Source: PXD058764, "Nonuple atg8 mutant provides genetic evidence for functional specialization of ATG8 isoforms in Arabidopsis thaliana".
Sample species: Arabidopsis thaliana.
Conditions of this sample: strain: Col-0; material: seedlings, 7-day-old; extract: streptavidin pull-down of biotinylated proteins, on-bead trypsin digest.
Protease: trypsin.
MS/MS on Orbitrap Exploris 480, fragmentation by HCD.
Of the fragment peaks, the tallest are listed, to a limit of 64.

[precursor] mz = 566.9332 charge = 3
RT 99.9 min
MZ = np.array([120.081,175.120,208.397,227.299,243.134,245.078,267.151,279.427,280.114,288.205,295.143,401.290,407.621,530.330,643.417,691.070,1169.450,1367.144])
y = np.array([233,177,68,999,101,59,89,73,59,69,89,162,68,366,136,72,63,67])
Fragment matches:
mz,ion
175.120,y1 +R
288.205,y2 +I
401.290,y3 +L
530.330,y4 +E
643.417,y5 +L
295.143,b2 +FF
1169.450,b10
267.151,a2
243.134,int(EL)
245.078,int(ED)
120.081,imm. F
Likeliest peptide: FFEDASDDELELIR
Certainty: 90%
Mods: none
Elemental formula: C75H111N17O28
Theoretical neutral mass: 1697.7784 Da
Precursor mass error: -0.4 ppm
Explained intensity: 52%
Bonds covered: 6 of 13
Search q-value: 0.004
Measured neutral mass: 1697.778 Da
Peptide ends: one end was not made by the enzyme